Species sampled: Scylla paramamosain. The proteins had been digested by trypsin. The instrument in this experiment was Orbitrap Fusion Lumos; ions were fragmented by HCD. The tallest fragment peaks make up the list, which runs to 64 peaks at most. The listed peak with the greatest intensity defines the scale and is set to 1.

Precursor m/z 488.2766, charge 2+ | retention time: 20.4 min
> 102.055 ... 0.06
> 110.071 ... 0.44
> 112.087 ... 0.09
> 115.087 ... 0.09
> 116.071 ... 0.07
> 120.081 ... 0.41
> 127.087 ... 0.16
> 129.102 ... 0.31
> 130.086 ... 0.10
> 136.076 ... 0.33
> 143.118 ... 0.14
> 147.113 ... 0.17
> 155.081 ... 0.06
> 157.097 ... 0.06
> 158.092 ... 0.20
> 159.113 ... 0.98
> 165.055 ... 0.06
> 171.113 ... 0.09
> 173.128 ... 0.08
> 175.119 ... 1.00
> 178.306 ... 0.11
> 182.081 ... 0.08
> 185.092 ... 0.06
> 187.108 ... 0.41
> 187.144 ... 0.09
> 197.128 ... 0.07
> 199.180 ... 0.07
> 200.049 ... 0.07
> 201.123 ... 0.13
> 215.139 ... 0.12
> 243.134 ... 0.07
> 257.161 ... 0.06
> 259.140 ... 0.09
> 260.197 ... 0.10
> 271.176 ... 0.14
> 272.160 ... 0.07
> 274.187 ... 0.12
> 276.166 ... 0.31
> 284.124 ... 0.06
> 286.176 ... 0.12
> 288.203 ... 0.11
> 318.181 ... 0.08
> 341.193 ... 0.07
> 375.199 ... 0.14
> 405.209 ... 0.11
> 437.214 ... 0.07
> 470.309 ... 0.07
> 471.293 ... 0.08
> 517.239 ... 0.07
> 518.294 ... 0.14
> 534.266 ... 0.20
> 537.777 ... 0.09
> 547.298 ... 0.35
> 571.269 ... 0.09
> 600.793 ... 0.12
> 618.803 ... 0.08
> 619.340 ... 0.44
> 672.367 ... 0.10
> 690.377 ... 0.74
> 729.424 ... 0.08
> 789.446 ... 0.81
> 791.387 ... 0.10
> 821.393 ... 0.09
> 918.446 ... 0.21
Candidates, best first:
* SVVATLETR (99%)
Modifications: none; Molecular formula: C41H74N12O15; Precursor error: -1.0 ppm; Backbone bonds with an ion: 7 of 8; From protein: Large ribosomal subunit protein uL13 (O3P69_018424, A0AAW0T107); Order not fixed by the main ion series: S1-V2
Labelled peaks: 102.055 imm. E | 112.087 imm. R-NH3 | 143.118 VA-CO internal | 158.092 y1-NH3 | 159.113 a2 | 171.113 VA internal | 175.119 y1 | 187.108 b2 | 187.144 TL-CO internal | 197.128 TL-H2O internal | 215.139 TL internal | 243.134 LE internal | 259.140 y2-NH3 | 272.160 VAT internal | 276.166 y2 | 286.176 b3 | 405.209 y3 | 518.294 y4 | 619.340 y5 | 672.367 y6-H2O | 690.377 y6 | 789.446 y7